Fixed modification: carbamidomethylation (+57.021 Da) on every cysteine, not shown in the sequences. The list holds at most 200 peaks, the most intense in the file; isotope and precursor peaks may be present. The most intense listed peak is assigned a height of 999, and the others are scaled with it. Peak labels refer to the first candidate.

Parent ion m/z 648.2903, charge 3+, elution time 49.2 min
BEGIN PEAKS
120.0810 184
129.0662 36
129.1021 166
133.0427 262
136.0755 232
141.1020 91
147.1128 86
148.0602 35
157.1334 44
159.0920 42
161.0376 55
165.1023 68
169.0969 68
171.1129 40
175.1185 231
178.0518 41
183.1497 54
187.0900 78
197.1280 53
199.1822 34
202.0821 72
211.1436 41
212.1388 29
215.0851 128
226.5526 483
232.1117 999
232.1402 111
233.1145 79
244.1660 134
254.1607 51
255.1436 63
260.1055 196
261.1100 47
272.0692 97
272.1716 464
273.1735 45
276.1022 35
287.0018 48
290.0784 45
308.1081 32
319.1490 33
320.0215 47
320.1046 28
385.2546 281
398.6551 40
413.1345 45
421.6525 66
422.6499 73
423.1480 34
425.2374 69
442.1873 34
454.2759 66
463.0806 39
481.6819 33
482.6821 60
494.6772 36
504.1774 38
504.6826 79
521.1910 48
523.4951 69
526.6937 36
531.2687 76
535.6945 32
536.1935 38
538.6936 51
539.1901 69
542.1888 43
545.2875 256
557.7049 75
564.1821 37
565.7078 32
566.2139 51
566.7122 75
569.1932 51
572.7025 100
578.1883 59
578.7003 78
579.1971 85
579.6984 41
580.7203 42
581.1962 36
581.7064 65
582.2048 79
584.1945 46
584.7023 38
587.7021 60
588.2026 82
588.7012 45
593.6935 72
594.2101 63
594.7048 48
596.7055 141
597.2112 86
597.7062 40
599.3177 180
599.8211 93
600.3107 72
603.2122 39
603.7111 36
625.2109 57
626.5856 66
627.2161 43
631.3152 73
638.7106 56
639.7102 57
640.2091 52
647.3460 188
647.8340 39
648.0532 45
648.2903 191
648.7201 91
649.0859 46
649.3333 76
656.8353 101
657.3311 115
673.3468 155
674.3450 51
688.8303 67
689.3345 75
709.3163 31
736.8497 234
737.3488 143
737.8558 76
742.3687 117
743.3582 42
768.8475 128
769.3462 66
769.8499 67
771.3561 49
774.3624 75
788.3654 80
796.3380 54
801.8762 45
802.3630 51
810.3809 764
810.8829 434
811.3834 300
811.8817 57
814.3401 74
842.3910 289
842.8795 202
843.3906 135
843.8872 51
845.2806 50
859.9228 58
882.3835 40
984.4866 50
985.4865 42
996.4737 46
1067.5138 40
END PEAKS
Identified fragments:
* 175.1185 = y1 +R
* 232.1402 = y2 +G
* 631.3152 = y10(2+)
* 688.8303 = y11(2+) +D
* 768.8475 = y12(2+) +C
* 260.1055 = b2 +CV
* 984.4866 = y8-NH3
* 599.3177 = y10-CH4SO(2+)
* 656.8353 = y11-CH4SO(2+)
* 736.8497 = y12-CH4SO(2+)
* 133.0427 = a1
* 232.1117 = a2
* 648.2903 = p(3+)
* 120.0810 = imm(F)
* 233.1145 = a2 M+1
* 261.1100 = b2 M+1
* 599.8211 = y10-CH4SO(2+) M+1
* 657.3311 = y11-CH4SO(2+) M+1
* 689.3345 = y11(2+) M+1
* 737.3488 = y12-CH4SO(2+) M+1
* 737.8558 = y12-CH4SO(2+) M+2
* 769.3462 = y12(2+) M+1
* 769.8499 = y12(2+) M+2
* 985.4865 = y8-NH3 M+1
Peptide matches:
- CVFCDM(+15.99)INQERIEGR [90%]
Theoretical neutral mass: 1941.8495 Da
Intensity explained: 26%
Bond coverage: 6 of 14
Protein: Galactose-1-phosphate uridylyltransferase (Ferpe_0462, H9UAQ8)
Organism: Fervidobacterium pennivorans
Precursor neutral mass: 1941.849 Da
Stretches of unproven order: C1-V2, M6-E13

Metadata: In terms of species, the sample is from Fervidobacterium pennivorans DSM 9078. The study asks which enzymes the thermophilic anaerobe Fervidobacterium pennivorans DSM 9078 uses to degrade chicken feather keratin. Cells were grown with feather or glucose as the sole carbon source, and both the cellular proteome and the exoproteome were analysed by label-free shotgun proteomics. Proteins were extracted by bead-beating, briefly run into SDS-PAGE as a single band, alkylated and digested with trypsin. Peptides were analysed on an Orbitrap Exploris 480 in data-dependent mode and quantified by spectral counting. Sample conditions: strain: DSM 9078; genome: CP003260. The proteins were cleaved with trypsin. The instrument used was Orbitrap Exploris 480.